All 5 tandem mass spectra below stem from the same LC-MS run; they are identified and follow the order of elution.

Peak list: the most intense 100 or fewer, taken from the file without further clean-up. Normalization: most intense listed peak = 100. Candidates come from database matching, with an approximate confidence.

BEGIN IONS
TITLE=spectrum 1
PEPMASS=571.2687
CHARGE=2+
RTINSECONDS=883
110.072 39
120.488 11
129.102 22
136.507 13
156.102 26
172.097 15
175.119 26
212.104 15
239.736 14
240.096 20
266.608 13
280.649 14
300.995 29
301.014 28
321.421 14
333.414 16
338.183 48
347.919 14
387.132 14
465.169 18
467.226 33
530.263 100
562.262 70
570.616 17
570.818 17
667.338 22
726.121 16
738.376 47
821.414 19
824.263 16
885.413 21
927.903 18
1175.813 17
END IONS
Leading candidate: QQM(+15.99)AK(+72.02)EYR
Match confidence: 90%
Modifications: oxidation on M3 and lactylation on K5
Chemical formula: C47H76N14O17S
Bond coverage: 6 of 7
Peak annotations:
y1	175.119
b2-17	240.096
y2	338.183
b3-17	387.132
y3	467.226
precursor-18^2+	562.262
y4	667.338
y5	738.376
y6-64	821.414
y6	885.413

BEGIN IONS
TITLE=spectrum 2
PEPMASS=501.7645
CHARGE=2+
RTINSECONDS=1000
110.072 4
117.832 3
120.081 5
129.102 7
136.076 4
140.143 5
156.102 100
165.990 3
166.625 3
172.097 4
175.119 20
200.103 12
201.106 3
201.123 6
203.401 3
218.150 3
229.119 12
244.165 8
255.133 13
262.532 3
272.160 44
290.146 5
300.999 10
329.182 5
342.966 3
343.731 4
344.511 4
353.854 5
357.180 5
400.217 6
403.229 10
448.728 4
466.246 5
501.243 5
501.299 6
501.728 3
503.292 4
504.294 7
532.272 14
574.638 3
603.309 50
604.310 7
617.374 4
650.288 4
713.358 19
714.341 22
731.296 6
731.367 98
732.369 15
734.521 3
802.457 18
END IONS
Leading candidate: AK(+72.02)QAEIDR
Match confidence: 90%
Modifications: lactylation on K2
Chemical formula: C41H71N13O16
Bond coverage: 7 of 7
Peak annotations:
y1	175.119
QA internal	200.103
QA internal 13C	201.106
ID-28 internal	201.123
ID internal	229.119
a2	244.165
b2-17	255.133
b2	272.160
y2	290.146
K(+72.02)Q internal	329.182
y6-18^2+	357.180
b3	400.217
y3	403.229
y7^2+	466.246
y4	532.272
y5	603.309
y5 13C	604.310
y6-18	713.358
y6-17	714.341
y6	731.367
y6 13C	732.369

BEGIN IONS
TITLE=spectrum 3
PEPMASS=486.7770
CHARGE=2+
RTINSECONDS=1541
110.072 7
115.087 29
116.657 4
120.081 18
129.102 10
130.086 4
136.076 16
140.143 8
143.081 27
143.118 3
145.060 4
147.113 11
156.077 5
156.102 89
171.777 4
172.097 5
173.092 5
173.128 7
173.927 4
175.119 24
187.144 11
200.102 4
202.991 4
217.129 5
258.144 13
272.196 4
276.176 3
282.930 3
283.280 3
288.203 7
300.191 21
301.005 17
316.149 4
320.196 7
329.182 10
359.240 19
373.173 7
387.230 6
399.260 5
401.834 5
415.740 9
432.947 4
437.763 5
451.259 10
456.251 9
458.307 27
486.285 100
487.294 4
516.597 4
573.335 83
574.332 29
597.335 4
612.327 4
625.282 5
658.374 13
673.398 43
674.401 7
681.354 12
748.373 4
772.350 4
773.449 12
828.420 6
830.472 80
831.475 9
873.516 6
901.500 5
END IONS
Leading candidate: AAGK(+72.02)DVALR
Match confidence: 90%
Modifications: lactylation on K4
Chemical formula: C41H73N13O14
Bond coverage: 8 of 8
From protein: Aminomethyltransferase (LOC113201701, A0A6J1RSE4)
Peak annotations:
a2	115.087
b2	143.081
y1	175.119
b3	200.102
GK(+72.02) internal	258.144
y2	288.203
K(+72.02)D internal	316.149
AGK(+72.02) internal	329.182
y3	359.240
GK(+72.02)D internal	373.173
y6^2+	387.230
y7^2+	415.740
y8^2+	451.259
y4	458.307
y5	573.335
y6	773.449
y7	830.472
y7 13C	831.475
y8	901.500

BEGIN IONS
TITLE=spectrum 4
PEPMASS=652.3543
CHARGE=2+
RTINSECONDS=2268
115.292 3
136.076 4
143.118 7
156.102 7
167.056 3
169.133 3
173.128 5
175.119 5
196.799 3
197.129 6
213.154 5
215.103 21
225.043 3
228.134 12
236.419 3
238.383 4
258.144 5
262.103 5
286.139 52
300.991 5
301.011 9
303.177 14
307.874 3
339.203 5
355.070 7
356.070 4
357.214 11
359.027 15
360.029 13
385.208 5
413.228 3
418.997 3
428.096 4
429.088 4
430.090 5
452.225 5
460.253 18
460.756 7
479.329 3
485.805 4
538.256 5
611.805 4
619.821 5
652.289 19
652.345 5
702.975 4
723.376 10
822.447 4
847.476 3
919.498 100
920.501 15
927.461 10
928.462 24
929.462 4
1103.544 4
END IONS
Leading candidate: VDAVPVAK(+72.02)YGGR
Match confidence: 90%
Modifications: lactylation on K8
Chemical formula: C58H94N16O18
Bond coverage: 7 of 11
From protein: Isocitrate dehydrogenase [NAD] subunit gamma, mitochondrial isoform X1 (LOC113214657, A0A6J1TAN5)
Peak annotations:
Y immonium	136.076
VP-28 internal	169.133
y1	175.119
VP internal	197.129
b2	215.103
a3	258.144
b3	286.139
a4	357.214
b4	385.208
y4	452.225
y8^2+	460.253
y8^2+ 13C	460.756
y6	723.376
y7	822.447
y8	919.498
y8 13C	920.501

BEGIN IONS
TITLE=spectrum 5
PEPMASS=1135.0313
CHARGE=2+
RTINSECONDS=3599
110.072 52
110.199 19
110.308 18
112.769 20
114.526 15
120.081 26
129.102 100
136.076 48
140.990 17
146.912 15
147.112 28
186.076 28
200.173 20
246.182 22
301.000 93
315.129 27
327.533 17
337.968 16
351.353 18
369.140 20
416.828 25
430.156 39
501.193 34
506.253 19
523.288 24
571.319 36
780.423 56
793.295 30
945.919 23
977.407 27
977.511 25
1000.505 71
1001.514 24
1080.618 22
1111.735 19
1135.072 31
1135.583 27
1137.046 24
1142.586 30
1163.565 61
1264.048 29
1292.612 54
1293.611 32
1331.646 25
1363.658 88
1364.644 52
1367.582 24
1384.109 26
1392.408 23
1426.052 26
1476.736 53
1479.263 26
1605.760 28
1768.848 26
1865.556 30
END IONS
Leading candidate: DANEAYELAEYGYGK(+72.02)NYVK
Match confidence: 90%
Modifications: lactylation on K15
Chemical formula: C102H145N23O36
Bond coverage: 12 of 18
Peak annotations:
y1-18	129.102
Y immonium	136.076
y1	147.112
y2	246.182
ANE internal	315.129
b4	430.156
b5	501.193
y4-17	506.253
y4	523.288
y6	780.423
b7	793.295
b9	977.407
y8	1000.505
y8 13C	1001.514
y9	1163.565
y10	1292.612
y10 13C	1293.611
y11	1363.658
y12	1476.736
y13	1605.760
y14	1768.848

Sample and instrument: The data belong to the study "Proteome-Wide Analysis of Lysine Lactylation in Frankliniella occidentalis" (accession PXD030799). The sample was obtained from Frankliniella sp. BIOUG14947-G11. Survey of lysine lactylation across the proteome of the western flower thrips, a vector of plant viruses. Whole thrips proteins were digested and lactylated peptides were enriched with an anti-lactyllysine antibody; there are no experimental groups. Conditions of this sample: material: whole insect; extract: anti-lactyllysine immunoaffinity enrichment. Protein cleavage by trypsin. MS2 spectra: HCD, acquired on Q Exactive HF.